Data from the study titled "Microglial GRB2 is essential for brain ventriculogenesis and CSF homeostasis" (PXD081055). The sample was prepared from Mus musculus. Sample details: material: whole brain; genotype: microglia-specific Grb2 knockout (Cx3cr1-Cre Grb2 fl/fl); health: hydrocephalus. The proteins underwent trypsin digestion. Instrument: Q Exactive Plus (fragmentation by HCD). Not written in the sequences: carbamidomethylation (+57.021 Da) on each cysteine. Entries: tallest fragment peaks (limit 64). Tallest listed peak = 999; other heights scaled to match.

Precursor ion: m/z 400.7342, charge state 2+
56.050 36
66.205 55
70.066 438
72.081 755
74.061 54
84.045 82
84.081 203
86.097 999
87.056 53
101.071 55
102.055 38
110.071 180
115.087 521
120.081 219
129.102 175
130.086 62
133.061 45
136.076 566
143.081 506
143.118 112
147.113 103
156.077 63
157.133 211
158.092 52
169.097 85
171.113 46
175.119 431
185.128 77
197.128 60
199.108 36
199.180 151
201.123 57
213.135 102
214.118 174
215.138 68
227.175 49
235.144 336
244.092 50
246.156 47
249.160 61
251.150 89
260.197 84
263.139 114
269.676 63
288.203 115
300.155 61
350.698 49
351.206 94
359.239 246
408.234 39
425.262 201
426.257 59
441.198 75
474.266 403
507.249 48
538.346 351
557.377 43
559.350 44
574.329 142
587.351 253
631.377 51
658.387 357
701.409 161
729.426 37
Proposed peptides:
- AAALDLAR, probability 0.99
Calculated mass: 799.4552 Da | Precursor error: -1.7 ppm | Intensity explained: 39% | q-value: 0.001 | Species: Mus musculus | Order not shown by the fragments: none
Explained peaks:
56.050 36 ?
66.205 55 ?
70.066 438 ?
72.081 755 ?
74.061 54 ?
84.045 82 ?
84.081 203 ?
86.097 999 immonium L/I
87.056 53 ?
101.071 55 ?
102.055 38 ?
110.071 180 ?
115.087 521 a2
120.081 219 ?
129.102 175 ?
130.086 62 ?
133.061 45 ?
136.076 566 ?
143.081 506 b2
143.118 112 ?
147.113 103 ?
156.077 63 ?
157.133 211 ?
158.092 52 y1-NH3
169.097 85 ?
171.113 46 ?
175.119 431 y1
185.128 77 ?
197.128 60 ?
199.108 36 ?
199.180 151 ?
201.123 57 ?
213.135 102 ?
214.118 174 b3
215.138 68 ?
227.175 49 ?
235.144 336 ?
244.092 50 ?
246.156 47 y2
249.160 61 ?
251.150 89 ?
260.197 84 ?
263.139 114 ?
269.676 63 ?
288.203 115 ?
300.155 61 ALD internal
350.698 49 ?
351.206 94 ?
359.239 246 y3
408.234 39 ?
425.262 201 ?
426.257 59 ?
441.198 75 ?
474.266 403 y4
507.249 48 ?
538.346 351 ?
557.377 43 ?
559.350 44 ?
574.329 142 ?
587.351 253 y5
631.377 51 ?
658.387 357 y6
701.409 161 ?
729.426 37 y7